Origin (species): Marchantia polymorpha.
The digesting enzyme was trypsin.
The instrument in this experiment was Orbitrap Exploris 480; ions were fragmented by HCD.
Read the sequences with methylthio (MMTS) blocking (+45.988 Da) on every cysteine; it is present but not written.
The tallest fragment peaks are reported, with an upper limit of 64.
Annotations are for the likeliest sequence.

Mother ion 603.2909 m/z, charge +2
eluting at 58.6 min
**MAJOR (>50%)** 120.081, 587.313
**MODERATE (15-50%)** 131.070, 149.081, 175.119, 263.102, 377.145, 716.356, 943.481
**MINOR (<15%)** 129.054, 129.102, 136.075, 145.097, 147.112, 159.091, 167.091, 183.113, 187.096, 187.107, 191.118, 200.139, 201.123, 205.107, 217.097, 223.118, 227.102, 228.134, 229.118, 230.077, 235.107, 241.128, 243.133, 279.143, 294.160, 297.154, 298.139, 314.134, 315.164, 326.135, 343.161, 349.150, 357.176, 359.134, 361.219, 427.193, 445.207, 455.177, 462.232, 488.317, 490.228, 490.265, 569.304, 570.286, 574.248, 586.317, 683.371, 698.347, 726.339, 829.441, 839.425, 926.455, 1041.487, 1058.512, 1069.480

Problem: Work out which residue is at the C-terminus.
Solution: Arginine, i.e. R.

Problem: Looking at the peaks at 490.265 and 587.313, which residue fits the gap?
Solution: Subtraction gives 97.048, which matches the residue mass of proline (P) (97.053).

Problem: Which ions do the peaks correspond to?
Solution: {"175.12": "y1", "361.22": "y3", "490.27": "y4", "587.31": "y5", "294.16": "y5²⁺", "716.36": "y6", "829.44": "y7", "943.48": "y8", "1058.51": "y9", "263.10": "b2", "377.15": "b3", "490.23": "b4", "569.30": "y5-H2O", "570.29": "y5-NH3", "698.35": "y6-H2O", "926.46": "y8-NH3", "1041.49": "y9-NH3", "359.13": "b3-H2O", "235.11": "a2", "349.15": "a3", "462.23": "a4", "187.11": "internal SV", "200.14": "internal NL-CO", "227.10": "internal EP", "228.13": "internal NL", "230.08": "internal DN", "243.13": "internal LE", "314.13": "internal PES", "343.16": "internal DNL", "357.18": "internal NLE", "120.08": "immonium F"}

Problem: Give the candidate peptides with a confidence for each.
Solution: FDNLEPESVR
Conf.: firm, 99%

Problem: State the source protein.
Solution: Protein kinase domain-containing protein (AXG93_3271s1050, A0A176VPD0), residues 170 to 179 (not unique: other genes encoding it, 1).

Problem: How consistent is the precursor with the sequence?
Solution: The calculated m/z comes out at 603.2935, for an error of -4.3 ppm.

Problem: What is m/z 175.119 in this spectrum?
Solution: That's y1 at m/z 175.119, in other words the last residue (R), charge 1+.